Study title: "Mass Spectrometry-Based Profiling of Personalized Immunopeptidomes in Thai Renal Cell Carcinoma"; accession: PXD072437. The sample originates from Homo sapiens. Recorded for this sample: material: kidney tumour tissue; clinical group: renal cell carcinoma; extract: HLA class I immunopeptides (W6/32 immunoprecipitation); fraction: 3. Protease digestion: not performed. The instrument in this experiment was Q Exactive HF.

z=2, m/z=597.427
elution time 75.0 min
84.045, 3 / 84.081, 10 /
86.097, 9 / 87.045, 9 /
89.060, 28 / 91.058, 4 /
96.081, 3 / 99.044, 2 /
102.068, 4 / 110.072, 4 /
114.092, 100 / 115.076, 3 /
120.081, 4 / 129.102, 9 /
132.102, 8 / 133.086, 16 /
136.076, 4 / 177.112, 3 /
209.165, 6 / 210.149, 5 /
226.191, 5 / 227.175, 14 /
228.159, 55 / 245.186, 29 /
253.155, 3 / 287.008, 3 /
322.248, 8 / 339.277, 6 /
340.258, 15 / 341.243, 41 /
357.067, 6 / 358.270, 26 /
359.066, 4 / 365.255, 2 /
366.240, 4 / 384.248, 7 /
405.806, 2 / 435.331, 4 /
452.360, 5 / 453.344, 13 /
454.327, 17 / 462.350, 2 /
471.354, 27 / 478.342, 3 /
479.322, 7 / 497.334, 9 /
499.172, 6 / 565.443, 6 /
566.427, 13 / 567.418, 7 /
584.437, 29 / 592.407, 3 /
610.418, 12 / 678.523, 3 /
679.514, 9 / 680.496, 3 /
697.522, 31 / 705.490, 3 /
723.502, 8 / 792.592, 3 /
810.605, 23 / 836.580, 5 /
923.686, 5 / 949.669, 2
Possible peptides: {"ALRRLLLLLL": "99%"}
Calculated mass: 1192.8383 Da
Cleavages seen: 6 of 9
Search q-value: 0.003
Protein match: Protein shisa-6 (SHISA6, Q6ZSJ9)
Observed mass: 1192.839 Da
Marked peaks: 114.092 y1-18 | 697.522 y6 | 245.186 y2 | 584.437 y5 | 471.354 y4 | 358.270 y3 | 340.258 y3-18 | 227.175 y2-18 | 453.344 y4-18 | 610.418 b5 | 86.097 immonium L/I | 497.334 b4 | 132.102 y1 | 723.502 b6 | 479.322 b4-18 | 836.580 b7 | 705.490 b6-18 | 592.407 b5-18 | 949.669 b8